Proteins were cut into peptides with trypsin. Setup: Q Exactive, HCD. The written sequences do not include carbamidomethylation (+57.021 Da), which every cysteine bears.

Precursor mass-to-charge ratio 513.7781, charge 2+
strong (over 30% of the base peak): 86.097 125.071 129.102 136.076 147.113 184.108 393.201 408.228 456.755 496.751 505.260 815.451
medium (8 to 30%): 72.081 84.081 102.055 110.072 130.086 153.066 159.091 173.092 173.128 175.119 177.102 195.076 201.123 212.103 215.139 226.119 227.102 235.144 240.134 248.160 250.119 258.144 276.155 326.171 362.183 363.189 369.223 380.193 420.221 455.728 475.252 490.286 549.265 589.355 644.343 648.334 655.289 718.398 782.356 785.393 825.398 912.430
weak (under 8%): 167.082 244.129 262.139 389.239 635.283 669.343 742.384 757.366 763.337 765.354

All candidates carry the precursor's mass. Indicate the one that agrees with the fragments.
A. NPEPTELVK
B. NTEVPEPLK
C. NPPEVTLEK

C, i.e. NPPEVTLEK.

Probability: 99%
Explained peaks:
72.081	Imm-V
84.081	Imm-K-NH3
86.097	Imm-L/I
102.055	Imm-E
129.102	y1-H2O
130.086	y1-NH3
147.113	y1
173.128	internal-VT-CO
184.108	a2
195.076	b2-NH3
201.123	internal-VT
212.103	b2
215.139	internal-TL
227.102	internal-PE
258.144	y2-H2O
276.155	y2
326.171	internal-PEV
389.239	y3
408.228	y7++
456.755	y8++
490.286	y4
505.260	parent-NH3++
589.355	y5
669.343	internal-PEVTLE
718.398	y6
815.451	y7